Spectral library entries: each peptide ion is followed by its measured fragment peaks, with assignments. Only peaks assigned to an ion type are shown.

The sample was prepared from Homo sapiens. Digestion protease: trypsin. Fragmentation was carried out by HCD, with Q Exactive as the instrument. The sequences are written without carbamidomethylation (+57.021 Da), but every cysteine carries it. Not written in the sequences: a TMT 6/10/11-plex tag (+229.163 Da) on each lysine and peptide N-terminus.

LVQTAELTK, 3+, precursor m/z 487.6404
(145.10, 4) internal-TA-CO | (155.08, 3) internal-TA-H2O | (173.09, 5) internal-TA | (197.13, 5) internal-LT-H2O | (201.09, 6) internal-AE | (215.14, 7) internal-LT | (230.17, 50) tag ion | (315.26, 14) a1 | (343.25, 54) b1 | (376.28, 65) y1
(414.33, 10) a2 | (442.32, 77) b2 | (459.31, 4) y2-H2O | (477.32, 100) y2 | (542.39, 7) a3 | (570.38, 62) b3 | (572.40, 6) y3-H2O | (590.41, 35) y3 | (643.43, 7) a4 | (653.42, 33) b4-H2O
(671.43, 35) b4 | (701.44, 13) y4-H2O | (714.47, 5) a5 | (719.45, 22) y4 | (724.45, 8) b5-H2O | (742.47, 25) b5 | (790.49, 4) y5 | (843.52, 7) a6 | (871.51, 26) b6
Est. probability: 99%

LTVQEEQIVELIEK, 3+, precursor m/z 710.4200
(185.17, 7) internal-IV-CO | (201.12, 7) internal-TV | (213.16, 6) internal-IV | (215.14, 6) internal-EL-CO | (229.12, 14) internal-VE | (230.17, 49) tag ion | (240.10, 19) internal-QE-H2O | (241.08, 21) internal-EE-H2O | (243.13, 5) internal-EL | (258.11, 16) internal-QE
(259.09, 17) internal-EE | (315.26, 6) a1 | (342.20, 7) internal-IVE | (343.25, 12) b1 | (369.14, 10) internal-QEE-H2O | (376.28, 80) y1 | (387.15, 10) internal-QEE | (426.29, 4) b2-H2O | (444.30, 28) b2 | (487.31, 10) y2-H2O
(505.32, 100) y2 | (515.38, 6) a3 | (525.36, 6) b3-H2O | (543.37, 58) b3 | (618.40, 70) y3 | (671.43, 75) b4 | (731.49, 29) y4 | (772.48, 7) a5 | (783.45, 4) b5-NH3 | (800.47, 55) b5
(842.52, 6) y5-H2O | (860.53, 27) y5 | (901.52, 7) a6 | (929.51, 43) b6 | (959.60, 18) y6 | (1029.58, 15) a7 | (1057.57, 77) b7 | (1170.66, 12) b8
Est. probability: 99%

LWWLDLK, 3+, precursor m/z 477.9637
(159.09, 43) imm(W) | (201.12, 16) internal-LD-CO | (229.12, 6) internal-LD | (230.17, 68) tag ion | (315.26, 34) a1 | (343.25, 96) b1 | (359.25, 3) y1-NH3 | (376.28, 96) y1 | (489.36, 67) y2 | (501.34, 24) a2
(529.33, 100) b2 | (604.39, 76) y3 | (687.42, 25) a3 | (715.41, 37) b3 | (717.47, 8) y4 | (828.50, 3) b4 | (943.52, 12) b5
Est. probability: 99%

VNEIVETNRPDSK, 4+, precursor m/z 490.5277
(201.12, 4) internal-VE-CO | (213.09, 2) internal-PD | (216.10, 2) internal-TN | (229.12, 2) internal-VE | (230.17, 22) tag ion | (301.24, 6) a1 | (329.24, 14) b1 | (338.20, 2) y4++ | (372.20, 2) internal-TNR | (376.28, 6) y1
(407.73, 2) y5-NH3++ | (415.29, 4) a2 | (416.25, 1) y5++ | (443.28, 38) b2 | (463.31, 24) y2 | (473.27, 5) y6++ | (483.23, 2) internal-NRPD | (501.24, 3) internal-ETNR | (523.79, 24) y7++ | (544.33, 35) a3
(554.31, 2) b3-H2O | (572.32, 100) b3 | (578.33, 3) y3 | (579.31, 11) y8-H2O++ | (588.31, 39) y8++ | (628.84, 3) y9-H2O++ | (637.85, 38) y9++ | (657.42, 4) a4 | (675.39, 24) y4 | (685.41, 21) b4
(694.39, 2) y10++ | (784.48, 3) b5
Est. probability: 99%

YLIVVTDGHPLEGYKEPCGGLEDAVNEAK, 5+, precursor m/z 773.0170
(183.15, 8) internal-PL-CO | (211.14, 5) internal-PL | (216.10, 6) internal-NE-CO | (226.08, 9) internal-NE-H2O | (230.17, 48) tag ion | (244.09, 11) internal-NE | (372.13, 6) internal-PCGG | (376.28, 89) y1 | (393.23, 14) b1 | (447.31, 100) y2
(506.32, 19) b2 | (558.35, 8) y3-H2O | (576.36, 30) y3 | (614.35, 23) b9++ | (619.40, 33) b3 | (673.37, 22) y4-NH3 | (690.40, 61) y4 | (707.39, 6) internal-EGYK | (715.41, 14) b15+++ | (718.47, 37) b4
(719.42, 9) b11++ | (758.42, 33) b16+++ | (783.94, 18) b12++ | (789.47, 6) y5 | (812.46, 5) b13++ | (817.54, 24) b5 | (844.12, 6) b18+++ | (863.13, 5) b19+++ | (882.13, 25) b20+++ | (917.53, 8) internal-PLEGYK
(919.83, 7) b21+++ | (1001.18, 39) b23+++ | (1024.86, 10) b24+++ | (1033.61, 25) b7 | (1090.64, 37) b8 | (1137.13, 8) b16++ | (1199.70, 8) a9 | (1227.70, 14) b9
Est. probability: 90%